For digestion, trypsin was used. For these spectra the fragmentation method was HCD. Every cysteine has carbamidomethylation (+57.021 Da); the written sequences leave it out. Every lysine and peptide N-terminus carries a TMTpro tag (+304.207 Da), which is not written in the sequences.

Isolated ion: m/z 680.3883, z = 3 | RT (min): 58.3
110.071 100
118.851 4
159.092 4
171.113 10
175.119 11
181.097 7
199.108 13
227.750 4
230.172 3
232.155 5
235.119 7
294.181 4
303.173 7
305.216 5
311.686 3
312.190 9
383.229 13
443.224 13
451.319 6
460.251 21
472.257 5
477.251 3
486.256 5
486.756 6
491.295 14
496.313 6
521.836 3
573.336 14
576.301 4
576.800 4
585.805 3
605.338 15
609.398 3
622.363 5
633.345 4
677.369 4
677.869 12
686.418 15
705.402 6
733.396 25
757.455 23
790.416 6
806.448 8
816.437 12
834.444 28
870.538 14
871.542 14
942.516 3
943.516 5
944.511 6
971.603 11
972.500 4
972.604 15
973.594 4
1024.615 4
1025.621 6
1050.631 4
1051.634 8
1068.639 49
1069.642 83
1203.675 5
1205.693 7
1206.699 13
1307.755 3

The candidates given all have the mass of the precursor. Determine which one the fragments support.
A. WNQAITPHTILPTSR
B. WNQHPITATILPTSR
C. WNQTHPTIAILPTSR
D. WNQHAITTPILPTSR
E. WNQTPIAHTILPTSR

C, WNQTHPTIAILPTSR. Matched b and y ions per candidate: 8 for A, 8 for B, 14 for C, 8 for D and 10 for E.

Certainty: 90%
Interpreted peaks: 175.119 y1 +R, 460.251 y4 +PTS, 573.336 y5 +L, 686.418 y6 +I, 757.455 y7 +A, 870.538 y8 +I, 1068.639 y10 +PT, 1205.693 y11 +H, 491.295 b1 +W, 605.338 b2 +N, 733.396 b3 +Q, 834.444 b4 +T, 486.256 b5++ +H, 677.369 b9++, 443.224 y4-NH3, 1050.631 y10-H2O, 816.437 b4-H2O, 477.251 b5-H2O++, 576.301 b7-H2O++, 576.800 b7-NH3++, 705.402 a3, 806.448 a4, 171.113 int(PT-CO), 181.097 int(PT-H2O), 199.108 int(PT), 235.119 int(HP), 294.181 int(PTI-H2O), 312.190 int(PTI), 383.229 int(PTIA), 496.313 int(PTIAI), 609.398 int(PTIAIL), 110.071 Imm-H, 159.092 Imm-W, 305.216 whole tag, 486.756 b5++ isotope, 871.542 y8 isotope